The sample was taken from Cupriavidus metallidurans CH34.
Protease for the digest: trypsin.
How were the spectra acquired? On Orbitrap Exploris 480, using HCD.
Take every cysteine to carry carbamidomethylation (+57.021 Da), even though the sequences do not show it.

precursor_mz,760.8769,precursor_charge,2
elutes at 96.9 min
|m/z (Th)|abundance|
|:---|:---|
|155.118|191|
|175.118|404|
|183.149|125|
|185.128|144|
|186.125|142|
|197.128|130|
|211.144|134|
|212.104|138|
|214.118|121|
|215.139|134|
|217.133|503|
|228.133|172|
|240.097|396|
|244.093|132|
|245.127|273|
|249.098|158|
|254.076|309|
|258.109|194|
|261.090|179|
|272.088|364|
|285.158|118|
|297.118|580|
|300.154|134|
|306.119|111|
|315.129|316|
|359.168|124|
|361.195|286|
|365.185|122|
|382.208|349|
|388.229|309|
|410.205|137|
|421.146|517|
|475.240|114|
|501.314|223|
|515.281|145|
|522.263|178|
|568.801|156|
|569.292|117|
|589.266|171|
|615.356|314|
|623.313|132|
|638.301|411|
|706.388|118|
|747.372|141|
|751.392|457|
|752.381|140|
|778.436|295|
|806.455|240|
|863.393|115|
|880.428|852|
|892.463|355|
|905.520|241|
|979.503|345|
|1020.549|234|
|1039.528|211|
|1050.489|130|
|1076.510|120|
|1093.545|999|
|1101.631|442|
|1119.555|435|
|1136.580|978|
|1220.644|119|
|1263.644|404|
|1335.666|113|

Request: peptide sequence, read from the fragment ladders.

The precursor appears at m/z 760.8769 with charge 2+; its neutral mass is 1519.739 Da.

The y-ion series, read from the C-terminus, with a start of 19.018 (water plus a proton):
y1 175.118: +156.100 = R
y2 361.195: +186.077 = W
y3 475.240: +114.045 = N
y4 638.301: +163.061 = Y
y5 751.392: +113.091 = L/I
y6 880.428: +129.036 = E
y7 979.503: +99.075 = V
y8 1093.545: +114.042 = N
y10 1263.644: +170.099 = perhaps A + V, or G + L/I (order unknown)
From the final y ion to the full peptide (MH+): 257.10 = perhaps A + W, or C(+57.02) + P, or E + Q (order unknown)

b fragments, read from the N-terminus, starting with one proton (1.007):
b2 258.109: +257.102 = perhaps A + W, or C(+57.02) + P, or E + Q (order unknown)
b3 315.129: +57.020 = G

Given the precursor mass, the b ion at 315.129 and the y ion at 1093.545 break bonds that are 113.08 apart: L/I

From these steps alone: [257.102]GLNVELYNWR. Mass does not tell L from I, so L stands for either.

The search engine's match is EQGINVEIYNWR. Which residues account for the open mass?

EQ accounts for the 257.102 gap (calc. 257.101).
Whole peptide: calculated 1519.742 Da, measured 1519.739.

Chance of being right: 99%
Fragment assignments: 175.118 is y1, 240.097 is b2-H2O, 258.109 is b2, 297.118 is b3-H2O, 315.129 is b3, 361.195 is y2, 410.205 is b4-H2O, 475.240 is y3, 623.313 is b6-H2O, 638.301 is y4, 751.392 is y5, 863.393 is y6-NH3, 880.428 is y6, 979.503 is y7, 1076.510 is y8-NH3, 1093.545 is y8, 1263.644 is y10